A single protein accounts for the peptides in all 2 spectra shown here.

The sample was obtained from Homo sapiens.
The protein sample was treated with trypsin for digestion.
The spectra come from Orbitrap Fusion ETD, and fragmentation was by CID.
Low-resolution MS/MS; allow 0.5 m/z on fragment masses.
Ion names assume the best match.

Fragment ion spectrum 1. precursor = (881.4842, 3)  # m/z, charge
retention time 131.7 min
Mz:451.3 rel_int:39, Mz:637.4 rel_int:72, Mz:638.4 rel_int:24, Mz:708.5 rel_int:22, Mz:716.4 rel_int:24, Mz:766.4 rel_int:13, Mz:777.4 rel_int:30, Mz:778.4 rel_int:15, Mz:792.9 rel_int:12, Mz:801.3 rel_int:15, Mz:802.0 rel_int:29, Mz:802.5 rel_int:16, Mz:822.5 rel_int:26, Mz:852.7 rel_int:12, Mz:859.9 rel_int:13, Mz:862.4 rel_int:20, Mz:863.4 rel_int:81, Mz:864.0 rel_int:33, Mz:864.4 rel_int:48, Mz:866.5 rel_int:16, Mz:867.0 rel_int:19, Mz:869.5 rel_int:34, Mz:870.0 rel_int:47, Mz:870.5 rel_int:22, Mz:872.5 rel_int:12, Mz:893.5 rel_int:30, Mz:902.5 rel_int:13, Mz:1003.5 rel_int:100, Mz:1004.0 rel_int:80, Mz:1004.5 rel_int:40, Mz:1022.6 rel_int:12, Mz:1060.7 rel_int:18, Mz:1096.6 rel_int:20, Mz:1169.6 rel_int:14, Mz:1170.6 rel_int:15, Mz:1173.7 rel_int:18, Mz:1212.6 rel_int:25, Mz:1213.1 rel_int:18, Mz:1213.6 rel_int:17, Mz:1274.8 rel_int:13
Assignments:
451.3 → y1 +K[iTRAQ8plex]
637.4 → y2 +W
708.5 → y3 +A
822.5 → y4 +N
893.5 → y5 +A
1022.6 → y6 +E
1060.7 → b6
1173.7 → b7 +L
1274.8 → b8 +T
1003.5 → b16^2
1096.6 → b17^2 +W
802.0 → b12-H2O^2
866.5 → b13-H2O^2
638.4 → y2 isotope
Peptide candidates:
1. [iTRAQ8plex]-INTQWLLTSGTTEANAWK[iTRAQ8plex] (0.99)

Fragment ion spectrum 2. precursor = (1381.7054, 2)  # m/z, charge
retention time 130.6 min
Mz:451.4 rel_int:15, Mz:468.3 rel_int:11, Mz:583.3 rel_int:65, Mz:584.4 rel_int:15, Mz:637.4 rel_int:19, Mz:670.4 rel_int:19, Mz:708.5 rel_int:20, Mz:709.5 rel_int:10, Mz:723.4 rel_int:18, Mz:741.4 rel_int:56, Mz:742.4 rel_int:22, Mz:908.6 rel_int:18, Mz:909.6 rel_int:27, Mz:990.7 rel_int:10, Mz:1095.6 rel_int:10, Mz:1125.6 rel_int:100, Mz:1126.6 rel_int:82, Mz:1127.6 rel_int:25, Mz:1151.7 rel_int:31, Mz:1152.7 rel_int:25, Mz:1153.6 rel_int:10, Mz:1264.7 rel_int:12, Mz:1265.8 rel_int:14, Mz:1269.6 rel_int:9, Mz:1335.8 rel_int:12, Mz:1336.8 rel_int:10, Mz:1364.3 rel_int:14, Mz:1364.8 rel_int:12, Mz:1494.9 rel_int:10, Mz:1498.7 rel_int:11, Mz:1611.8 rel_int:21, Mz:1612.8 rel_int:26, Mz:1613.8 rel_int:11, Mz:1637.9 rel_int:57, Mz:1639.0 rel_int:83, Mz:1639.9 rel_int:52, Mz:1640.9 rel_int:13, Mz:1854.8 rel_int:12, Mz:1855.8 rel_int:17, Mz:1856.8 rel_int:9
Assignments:
451.4 → y1 +K[iTRAQ8plex]
637.4 → y2 +W
708.5 → y3 +A
908.6 → y5 +TV
1151.7 → y7 +GW
1264.7 → y8 +L
1335.8 → y9 +A
1637.9 → y13
468.3 → b1 +[iTRAQ8plex]-Y
583.3 → b2 +D
670.4 → b3 +S
741.4 → b4 +A
909.6 → b6 +PA
1125.6 → b8 +TD
1269.6 → b10 +GS
1498.7 → b13 +GTA
1611.8 → b14 +L
1854.8 → b16 +GW
723.4 → b4-H2O
584.4 → b2 isotope
709.5 → y3 isotope
742.4 → b4 isotope
1126.6 → b8 isotope
1152.7 → y7 isotope
1336.8 → y9 isotope
1612.8 → b14 isotope
Peptide candidates:
1. [iTRAQ8plex]-YDSAPATDGSGTALGWTVAWK[iTRAQ8plex] (0.99)

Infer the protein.
Streptavidin (P22629, Streptomyces avidinii).

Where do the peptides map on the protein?
YDSAPATDGSGTALGWTVAWK (84-104), INTQWLLTSGTTEANAWK (128-145).

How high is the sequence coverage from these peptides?
Out of 183 residues, 39; that is 21%.